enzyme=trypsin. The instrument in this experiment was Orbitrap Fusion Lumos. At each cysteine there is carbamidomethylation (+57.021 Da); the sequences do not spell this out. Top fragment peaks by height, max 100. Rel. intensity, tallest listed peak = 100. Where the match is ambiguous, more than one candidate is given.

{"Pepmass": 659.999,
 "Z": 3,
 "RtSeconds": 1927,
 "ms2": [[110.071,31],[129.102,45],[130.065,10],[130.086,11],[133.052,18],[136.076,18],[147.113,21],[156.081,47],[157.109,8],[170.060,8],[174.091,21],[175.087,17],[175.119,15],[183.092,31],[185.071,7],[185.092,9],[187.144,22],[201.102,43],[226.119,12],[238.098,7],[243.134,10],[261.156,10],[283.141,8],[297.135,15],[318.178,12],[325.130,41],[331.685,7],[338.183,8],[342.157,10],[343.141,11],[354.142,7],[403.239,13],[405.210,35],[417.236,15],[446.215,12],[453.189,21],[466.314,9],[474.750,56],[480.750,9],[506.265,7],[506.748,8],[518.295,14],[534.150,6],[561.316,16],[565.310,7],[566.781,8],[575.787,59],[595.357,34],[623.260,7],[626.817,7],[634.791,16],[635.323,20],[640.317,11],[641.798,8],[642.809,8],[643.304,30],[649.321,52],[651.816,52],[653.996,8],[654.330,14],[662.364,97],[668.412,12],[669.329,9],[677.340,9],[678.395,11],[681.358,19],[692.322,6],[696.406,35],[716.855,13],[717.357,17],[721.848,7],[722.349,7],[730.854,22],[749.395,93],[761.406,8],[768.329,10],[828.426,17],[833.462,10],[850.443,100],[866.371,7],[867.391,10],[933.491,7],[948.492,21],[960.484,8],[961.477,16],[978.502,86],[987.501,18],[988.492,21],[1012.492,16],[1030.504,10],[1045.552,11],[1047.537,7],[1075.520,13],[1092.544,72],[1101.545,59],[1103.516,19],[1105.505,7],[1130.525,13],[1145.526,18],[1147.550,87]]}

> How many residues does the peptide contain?
Peptide length = 16 residues.

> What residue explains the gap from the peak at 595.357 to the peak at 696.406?
The gap equals 101.049 and corresponds to threonine (T), which has a residue mass of 101.048.

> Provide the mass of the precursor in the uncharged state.
Result 1976.975 Da; calc: (m/z − 1.00728) × 3.

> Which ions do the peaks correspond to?
147.113 y1+ +K, 261.156 y2+ +N, 318.178 y3+ +G, 405.210 y4+ +S, 518.295 y5+ +I, 681.358 y6+ +Y, 828.426 y7+ +F, 1030.504 y8+ +W[+15.9949], 1145.526 y9+ +D, 641.798 y10++ +H, 692.322 y11++ +T, 466.314 b4+, 595.357 b5+ +E, 696.406 b6+ +T, 833.462 b7+ +H, 417.236 b7++, 948.492 b8+ +D, 474.750 b8++, 575.787 b9++ +W[+15.9949], 649.321 b10++ +F, 730.854 b11++ +Y, 129.102 y1-H2O+, 130.086 y1-NH3+, 1012.492 y8-H2O+, 506.748 y8-H2O++, 678.395 b6-H2O+, 566.781 b9-H2O++, 640.317 b10-H2O++, 721.848 b11-H2O++, 668.412 a6+, 653.996 p-H2O+++, 654.330 p-NH3+++, 354.142 int THD, 110.071 Imm-H, 136.076 Imm-Y, 722.349 b11-H2O++ iso1

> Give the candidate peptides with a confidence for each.
1. RPVIETHDW[+15.9949]FYISGNK (prob. 90%)

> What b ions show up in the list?
b4, b5, b6, b7, b8, b9, b10 and b11.

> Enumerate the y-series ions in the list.
y1, y2, y3, y4, y5, y6, y7, y8, y9, y10 and y11.